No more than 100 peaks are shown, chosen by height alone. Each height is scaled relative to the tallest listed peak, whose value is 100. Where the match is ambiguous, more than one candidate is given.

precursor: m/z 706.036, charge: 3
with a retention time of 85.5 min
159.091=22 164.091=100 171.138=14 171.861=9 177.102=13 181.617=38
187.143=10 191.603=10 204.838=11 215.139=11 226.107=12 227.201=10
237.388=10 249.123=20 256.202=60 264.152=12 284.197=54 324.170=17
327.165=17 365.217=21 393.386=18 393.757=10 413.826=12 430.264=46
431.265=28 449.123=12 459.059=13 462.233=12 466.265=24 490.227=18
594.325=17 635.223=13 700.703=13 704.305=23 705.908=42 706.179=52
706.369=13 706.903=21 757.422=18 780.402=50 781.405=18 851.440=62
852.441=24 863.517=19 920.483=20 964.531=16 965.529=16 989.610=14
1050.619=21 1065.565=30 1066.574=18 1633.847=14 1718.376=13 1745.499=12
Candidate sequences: {"[+57.0215]-ILFPATGYMTLAWQTFAK": "70%"}
Measured neutral mass: 2115.086 Da
Labelled peaks: imm(W) 159.091, a2 256.202, b2 284.197, internal PATG 327.165, y3 365.217, y4 466.265, internal PATGY 490.227, y5 594.325, b7 757.422, y6 780.402, y6+i 781.405, y7 851.440, y7+i 852.441, b8 920.483, y8 964.531, y8+i 965.529, y9 1065.565, y9+i 1066.574

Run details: Sample: Drosophila melanogaster. Sample details: material: ovary; extract: streptavidin-enriched biotinylated peptides. Digested with trypsin. Fragmentation by HCD; spectra measured on Orbitrap Eclipse.